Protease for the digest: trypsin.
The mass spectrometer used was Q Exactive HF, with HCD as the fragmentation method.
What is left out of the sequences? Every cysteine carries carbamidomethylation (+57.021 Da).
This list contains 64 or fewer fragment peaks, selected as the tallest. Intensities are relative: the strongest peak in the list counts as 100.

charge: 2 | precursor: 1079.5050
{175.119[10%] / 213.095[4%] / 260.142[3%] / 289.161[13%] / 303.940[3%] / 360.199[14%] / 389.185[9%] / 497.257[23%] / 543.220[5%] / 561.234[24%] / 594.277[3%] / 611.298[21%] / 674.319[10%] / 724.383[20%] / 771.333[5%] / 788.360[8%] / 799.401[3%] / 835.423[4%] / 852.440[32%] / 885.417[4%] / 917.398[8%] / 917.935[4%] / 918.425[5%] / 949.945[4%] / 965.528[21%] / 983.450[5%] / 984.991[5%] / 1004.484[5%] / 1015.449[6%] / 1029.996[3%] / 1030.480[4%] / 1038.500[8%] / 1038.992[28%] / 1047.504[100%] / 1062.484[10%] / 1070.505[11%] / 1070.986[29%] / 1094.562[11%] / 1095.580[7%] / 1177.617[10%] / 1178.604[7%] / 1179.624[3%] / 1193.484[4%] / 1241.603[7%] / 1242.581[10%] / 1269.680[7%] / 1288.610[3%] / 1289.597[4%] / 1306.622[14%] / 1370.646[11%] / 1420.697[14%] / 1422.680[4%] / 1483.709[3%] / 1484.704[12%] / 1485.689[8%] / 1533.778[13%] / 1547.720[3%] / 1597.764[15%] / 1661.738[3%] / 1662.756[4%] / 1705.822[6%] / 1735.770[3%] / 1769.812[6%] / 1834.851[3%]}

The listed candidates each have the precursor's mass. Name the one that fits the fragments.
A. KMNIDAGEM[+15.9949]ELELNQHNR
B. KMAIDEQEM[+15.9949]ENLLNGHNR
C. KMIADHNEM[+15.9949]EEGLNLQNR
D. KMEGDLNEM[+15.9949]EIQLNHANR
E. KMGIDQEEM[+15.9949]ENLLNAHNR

Answer: D, KMEGDLNEM[+15.9949]EIQLNHANR.

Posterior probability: 99%
Ions assigned: 1047.504 is precursor-CH4SO++, 852.440 is y7+, 1070.986 is precursor-NH3++, 561.234 is b5+, 497.257 is y4+, 611.298 is y5+, 965.528 is y8+, 724.383 is y6+, 1597.764 is y13+, 1420.697 is y12-CH4SO+, 360.199 is y3+, 1533.778 is y13-CH4SO+, 289.161 is y2+, 1484.704 is y12+, 1070.505 is precursor-H2O++, 1094.562 is y9+, 1370.646 is y11+, 175.119 is y1+, 674.319 is b6+, 389.185 is b3+, 788.360 is b7+, 917.398 is b8+, 1241.603 is y10+, 1015.449 is y17++, 1705.822 is y15-CH4SO+, 1769.812 is y15+, 983.450 is b17-H2O++, 543.220 is b5-H2O+, 771.333 is b7-NH3+, 949.945 is y16++, 1193.484 is b10+, 885.417 is y15++, 917.935 is y16-CH4SO++, 835.423 is y7-NH3+, 260.142 is b2+, 1483.709 is b13-CH4SO+, 594.277 is y5-NH3+, 1547.720 is b13+, 1661.738 is b14+, 799.401 is y13++